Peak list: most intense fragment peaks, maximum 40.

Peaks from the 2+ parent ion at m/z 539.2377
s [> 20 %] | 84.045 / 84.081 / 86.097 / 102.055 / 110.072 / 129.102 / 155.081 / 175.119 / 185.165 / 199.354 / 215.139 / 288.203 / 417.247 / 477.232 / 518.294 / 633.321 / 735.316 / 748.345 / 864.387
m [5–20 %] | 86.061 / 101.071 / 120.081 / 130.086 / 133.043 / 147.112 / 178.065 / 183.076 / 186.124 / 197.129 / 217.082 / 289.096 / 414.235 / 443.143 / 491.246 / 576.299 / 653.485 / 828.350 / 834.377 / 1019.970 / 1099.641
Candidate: EAEDDTELR [0.99]
Modified residues: none
Explained intensity: 41%
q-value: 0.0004
Protein match: Serine/threonine protein phosphatase 2A regulatory subunit (G4LUX9)
Species: Schistosoma mansoni
Stretches of unproven order: E1-E3
Assigned peaks: 86.097 = imm(L/I), 175.119 = y1, 102.055 = a1, 84.045 = imm(E-18), 518.294 = y4, 288.203 = y2, 748.345 = y6, 417.247 = y3, 633.321 = y5, 183.076 = b2-18

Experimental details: Organism of origin: Schistosoma mansoni. Experimental condition: material: esophageal fragment; time: adult, 45 days after mouse infection. Digestion of the proteins employed trypsin.